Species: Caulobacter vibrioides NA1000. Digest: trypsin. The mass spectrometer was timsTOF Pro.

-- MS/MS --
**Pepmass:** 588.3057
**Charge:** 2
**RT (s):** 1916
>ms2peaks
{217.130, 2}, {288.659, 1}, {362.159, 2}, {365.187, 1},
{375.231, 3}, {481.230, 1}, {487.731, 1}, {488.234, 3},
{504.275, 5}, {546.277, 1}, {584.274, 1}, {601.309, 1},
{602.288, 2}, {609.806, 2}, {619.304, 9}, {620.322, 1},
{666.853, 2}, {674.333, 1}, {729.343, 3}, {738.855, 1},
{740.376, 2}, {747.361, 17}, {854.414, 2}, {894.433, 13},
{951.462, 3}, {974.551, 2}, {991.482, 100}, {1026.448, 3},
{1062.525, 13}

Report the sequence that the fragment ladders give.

Precursor: m/z 588.3057; charge: 2+; neutral mass: 1174.597 Da.

We read the y series from the C-terminus, starting from water plus a proton (19.018):
y(n) 375.231: +356.213 = an open gap
y(n) 504.275: +129.044 = E
y(n) 619.304: +115.029 = D
y(n) 747.361: +128.057 = Q
y(n) 894.433: +147.072 = F
y(n) 991.482: +97.049 = P
y(n) 1062.525: +71.043 = A
Gap from the last y ion to MH+: 113.08 = L/I

So far the sequence reads LAPFQDE{356.213}, with masses in place of the unread parts. Any L could be I.

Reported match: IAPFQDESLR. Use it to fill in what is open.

356.213 Da is SLR, whose residues add up to 356.217.
Peptide mass: 1174.598 Da (calculated).

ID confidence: near certain
Interpreted peaks:
- y8, 991.482
- y6, 747.361
- y7, 894.433
- y9, 1062.525
- y5, 619.304
- y4, 504.275
- y6-H2O, 729.343
- y3, 375.231
- y5-NH3, 602.288
- y8-NH3²⁺, 487.731
- y6-H2O²⁺, 365.187